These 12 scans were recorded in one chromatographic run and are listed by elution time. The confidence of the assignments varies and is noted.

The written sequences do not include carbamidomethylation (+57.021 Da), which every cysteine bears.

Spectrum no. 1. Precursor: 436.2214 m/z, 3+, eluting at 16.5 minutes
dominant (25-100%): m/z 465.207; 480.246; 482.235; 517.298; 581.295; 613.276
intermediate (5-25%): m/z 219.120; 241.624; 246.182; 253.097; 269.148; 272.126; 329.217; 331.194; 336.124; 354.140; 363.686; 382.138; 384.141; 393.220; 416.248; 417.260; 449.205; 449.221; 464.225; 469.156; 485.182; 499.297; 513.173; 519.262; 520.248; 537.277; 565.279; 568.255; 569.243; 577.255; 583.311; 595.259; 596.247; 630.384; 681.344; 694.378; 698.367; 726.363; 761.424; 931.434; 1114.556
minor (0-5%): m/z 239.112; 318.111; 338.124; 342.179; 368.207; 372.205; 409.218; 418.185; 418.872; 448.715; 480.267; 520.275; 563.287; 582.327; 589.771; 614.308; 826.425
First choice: unassigned

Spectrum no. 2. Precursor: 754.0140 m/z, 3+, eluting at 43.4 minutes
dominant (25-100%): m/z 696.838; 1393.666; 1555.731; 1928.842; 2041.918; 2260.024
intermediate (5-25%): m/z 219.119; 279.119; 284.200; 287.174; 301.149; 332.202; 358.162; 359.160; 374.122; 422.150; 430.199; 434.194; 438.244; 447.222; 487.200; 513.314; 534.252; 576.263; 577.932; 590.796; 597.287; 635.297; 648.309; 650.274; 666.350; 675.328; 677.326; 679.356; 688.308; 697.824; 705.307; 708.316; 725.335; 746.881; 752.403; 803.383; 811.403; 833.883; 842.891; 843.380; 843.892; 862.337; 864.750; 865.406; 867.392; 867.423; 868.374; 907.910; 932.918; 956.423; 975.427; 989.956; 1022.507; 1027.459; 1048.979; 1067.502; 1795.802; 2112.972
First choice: unidentified

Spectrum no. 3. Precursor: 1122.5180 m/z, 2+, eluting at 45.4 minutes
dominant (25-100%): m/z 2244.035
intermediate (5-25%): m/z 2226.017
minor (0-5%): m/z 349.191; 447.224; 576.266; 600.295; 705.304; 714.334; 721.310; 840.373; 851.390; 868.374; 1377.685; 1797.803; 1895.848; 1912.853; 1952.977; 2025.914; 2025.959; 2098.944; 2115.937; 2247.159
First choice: no confident match

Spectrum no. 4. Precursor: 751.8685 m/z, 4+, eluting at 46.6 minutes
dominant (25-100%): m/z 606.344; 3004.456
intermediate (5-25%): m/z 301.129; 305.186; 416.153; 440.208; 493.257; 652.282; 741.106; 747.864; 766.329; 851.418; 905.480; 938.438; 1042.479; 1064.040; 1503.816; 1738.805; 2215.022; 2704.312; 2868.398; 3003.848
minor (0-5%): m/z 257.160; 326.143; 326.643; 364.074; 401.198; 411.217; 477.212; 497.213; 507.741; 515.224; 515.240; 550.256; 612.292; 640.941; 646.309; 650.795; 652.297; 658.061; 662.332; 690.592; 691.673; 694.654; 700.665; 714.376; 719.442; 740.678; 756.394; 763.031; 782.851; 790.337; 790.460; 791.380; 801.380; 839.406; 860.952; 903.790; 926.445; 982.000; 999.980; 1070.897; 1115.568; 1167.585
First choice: HYDVHNLYGWSHTKPTYDALLSVTGK as its M+2 isotope
ID confidence: 0.99
Identified fragments:
305.186	y_3
301.129	b_2
416.153	b_3
515.224	b_4
652.282	b_5
326.643	b_5²⁺
766.329	b_6
440.208	b_7²⁺
1042.479	b_8
550.256	b_9²⁺
1738.805	b_14
646.309	b_16³⁺
700.665	b_17³⁺
2215.022	b_18
1167.585	y_21-NH3²⁺
497.213	b_4-H2O
326.143	int(SHT)

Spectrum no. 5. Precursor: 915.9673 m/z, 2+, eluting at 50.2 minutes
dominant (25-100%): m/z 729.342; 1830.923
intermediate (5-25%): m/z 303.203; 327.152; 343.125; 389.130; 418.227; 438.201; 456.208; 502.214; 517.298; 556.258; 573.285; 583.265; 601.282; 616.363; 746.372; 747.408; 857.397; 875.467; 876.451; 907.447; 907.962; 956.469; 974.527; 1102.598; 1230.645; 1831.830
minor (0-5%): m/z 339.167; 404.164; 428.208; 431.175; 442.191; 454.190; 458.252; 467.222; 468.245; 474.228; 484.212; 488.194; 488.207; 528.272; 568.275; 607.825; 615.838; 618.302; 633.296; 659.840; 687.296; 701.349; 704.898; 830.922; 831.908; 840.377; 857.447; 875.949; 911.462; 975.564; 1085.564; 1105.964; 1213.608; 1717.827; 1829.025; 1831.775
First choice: [Formyl]-LGSSEVQQVQMVVDGVK
ID confidence: 0.65
Other candidates: LGS[Formyl]SEVQQVQMVVDGVK (0.10); LGSS[Formyl]EVQQVQMVVDGVK (0.10)
Localization is not certain.
Identified fragments (top candidate):
303.203	y_3
418.227	y_4
517.298	y_5
616.363	y_6
747.408	y_7
875.467	y_8
974.527	y_9
1102.598	y_10
1230.645	y_11
615.838	y_11²⁺
502.214	b_5
601.282	b_6
729.342	b_7
857.397	b_8
956.469	b_9
857.447	y_8-H2O
1085.564	y_10-NH3
1213.608	y_11-NH3
484.212	b_5-H2O
583.265	b_6-H2O
840.377	b_8-NH3
573.285	a_6
701.349	a_7
907.447	parent-NH3²⁺
1830.923	parent

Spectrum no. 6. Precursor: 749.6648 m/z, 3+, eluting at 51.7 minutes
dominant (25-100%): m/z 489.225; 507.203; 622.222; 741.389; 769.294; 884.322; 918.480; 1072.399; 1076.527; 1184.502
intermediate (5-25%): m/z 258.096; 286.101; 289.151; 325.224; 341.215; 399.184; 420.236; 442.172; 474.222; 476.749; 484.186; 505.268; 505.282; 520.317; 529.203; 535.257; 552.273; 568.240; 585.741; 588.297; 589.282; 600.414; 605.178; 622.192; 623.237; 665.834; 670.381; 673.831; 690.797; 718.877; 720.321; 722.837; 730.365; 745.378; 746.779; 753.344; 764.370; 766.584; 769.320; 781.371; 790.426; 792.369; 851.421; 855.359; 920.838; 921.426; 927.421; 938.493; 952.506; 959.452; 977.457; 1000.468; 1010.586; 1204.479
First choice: GILGYTEDQVVSTDFN[Deamidated]GDCR
ID confidence: 0.90
Identified fragments:
507.203	y_4
622.222	y_5
769.294	y_6
884.322	y_7
1072.399	y_9
341.215	b_4
977.457	b_9
1076.527	b_10
484.186	y_8-H2O²⁺
690.797	y_12-H2O²⁺
959.452	b_9-H2O

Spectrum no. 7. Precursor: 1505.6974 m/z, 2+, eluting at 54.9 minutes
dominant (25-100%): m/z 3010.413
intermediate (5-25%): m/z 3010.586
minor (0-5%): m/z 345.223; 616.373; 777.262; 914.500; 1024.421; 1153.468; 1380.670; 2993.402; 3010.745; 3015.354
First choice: HNHGFMWNEHLGYVLTCPSNLGTGLR
ID confidence: 0.50
Other candidates: HNHGFM[Oxidation]WNEHLGFVLTCPSNLGTGLR (0.10)
More than one peptide fits the precursor and some of the fragments.
Identified fragments (top candidate):
345.223	y_3
616.373	y_6
914.500	y_9
1024.421	b_8
1153.468	b_9
3010.413	parent

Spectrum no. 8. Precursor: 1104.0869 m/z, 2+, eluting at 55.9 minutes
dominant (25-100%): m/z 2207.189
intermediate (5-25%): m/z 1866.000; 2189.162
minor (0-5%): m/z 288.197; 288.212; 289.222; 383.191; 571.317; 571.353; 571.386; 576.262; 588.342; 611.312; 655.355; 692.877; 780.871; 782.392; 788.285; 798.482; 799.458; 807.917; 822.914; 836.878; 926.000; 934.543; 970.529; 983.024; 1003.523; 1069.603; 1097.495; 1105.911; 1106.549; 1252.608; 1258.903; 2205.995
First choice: unknown

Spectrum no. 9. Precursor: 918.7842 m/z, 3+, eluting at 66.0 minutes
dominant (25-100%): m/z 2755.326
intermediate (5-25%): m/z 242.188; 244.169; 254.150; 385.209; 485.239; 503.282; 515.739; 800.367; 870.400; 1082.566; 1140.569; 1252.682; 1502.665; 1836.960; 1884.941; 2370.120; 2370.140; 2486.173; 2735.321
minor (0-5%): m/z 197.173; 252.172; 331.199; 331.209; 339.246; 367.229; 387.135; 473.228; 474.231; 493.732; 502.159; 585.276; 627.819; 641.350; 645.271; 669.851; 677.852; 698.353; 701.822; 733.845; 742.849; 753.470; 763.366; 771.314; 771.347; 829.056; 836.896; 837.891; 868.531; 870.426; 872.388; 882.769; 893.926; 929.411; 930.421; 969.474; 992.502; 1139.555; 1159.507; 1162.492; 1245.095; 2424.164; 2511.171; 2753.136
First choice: EHFRFAHTIDM[Oxidation]TLGLKHGVDT[Formyl]ER
ID confidence: 0.20
Other candidates: EHFRFAHTIDM[Oxidation]TLGLK[Formyl]HGVDTER (0.05)
Localization is not certain.
Identified fragments (top candidate):
969.474	y_8
485.239	y_8²⁺
1082.566	y_9
1252.682	y_11
1139.555	b_9
1502.665	b_12
836.896	b_14²⁺
771.347	b_6-NH3
742.849	b_12-H2O²⁺

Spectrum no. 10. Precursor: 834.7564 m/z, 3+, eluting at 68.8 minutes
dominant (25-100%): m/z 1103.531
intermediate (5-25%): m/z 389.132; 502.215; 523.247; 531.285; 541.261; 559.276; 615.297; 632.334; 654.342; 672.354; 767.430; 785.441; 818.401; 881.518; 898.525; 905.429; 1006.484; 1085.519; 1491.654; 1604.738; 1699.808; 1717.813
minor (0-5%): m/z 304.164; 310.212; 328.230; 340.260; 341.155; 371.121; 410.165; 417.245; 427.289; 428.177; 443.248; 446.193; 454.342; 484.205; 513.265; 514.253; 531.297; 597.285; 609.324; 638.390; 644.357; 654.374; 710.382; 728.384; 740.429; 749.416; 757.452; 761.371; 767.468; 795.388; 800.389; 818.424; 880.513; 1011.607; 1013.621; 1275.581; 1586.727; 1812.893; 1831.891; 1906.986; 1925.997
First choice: no reliable match

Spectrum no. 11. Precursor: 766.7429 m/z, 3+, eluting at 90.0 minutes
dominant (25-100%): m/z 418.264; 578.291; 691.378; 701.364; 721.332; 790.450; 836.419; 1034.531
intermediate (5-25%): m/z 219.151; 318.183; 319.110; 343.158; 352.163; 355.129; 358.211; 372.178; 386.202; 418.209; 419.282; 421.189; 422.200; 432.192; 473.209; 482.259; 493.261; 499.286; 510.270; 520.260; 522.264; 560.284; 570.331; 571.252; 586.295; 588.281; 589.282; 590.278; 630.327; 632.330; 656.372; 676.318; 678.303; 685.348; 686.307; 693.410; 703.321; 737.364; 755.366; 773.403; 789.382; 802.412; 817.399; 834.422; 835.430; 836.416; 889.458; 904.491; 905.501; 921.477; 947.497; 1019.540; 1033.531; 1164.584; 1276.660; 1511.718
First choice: VFAMSSTLISVQENVLCTAVK as its M+1 isotope
ID confidence: 0.85
Identified fragments:
418.264	y_4
578.291	y_5
691.378	y_6
790.450	y_7
904.491	y_8
1033.531	y_9
318.183	b_3
560.284	y_5-H2O
219.151	a_2
343.158	int(ENV)
432.192	int(CTAV)
905.501	y_8 M+1
1034.531	y_9 M+1

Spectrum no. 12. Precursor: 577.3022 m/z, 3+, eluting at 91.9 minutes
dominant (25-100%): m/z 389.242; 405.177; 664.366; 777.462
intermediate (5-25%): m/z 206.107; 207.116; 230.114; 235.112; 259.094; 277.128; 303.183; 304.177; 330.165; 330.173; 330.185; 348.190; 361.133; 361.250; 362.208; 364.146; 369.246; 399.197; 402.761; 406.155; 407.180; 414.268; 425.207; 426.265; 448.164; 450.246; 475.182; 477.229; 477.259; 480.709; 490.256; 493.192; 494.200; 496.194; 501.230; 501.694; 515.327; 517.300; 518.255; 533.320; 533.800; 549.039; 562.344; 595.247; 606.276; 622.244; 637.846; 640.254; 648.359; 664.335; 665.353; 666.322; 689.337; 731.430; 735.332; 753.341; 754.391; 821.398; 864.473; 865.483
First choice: none found

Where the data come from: For digestion, trypsin was used. For these measurements the instrument was timsTOF Pro.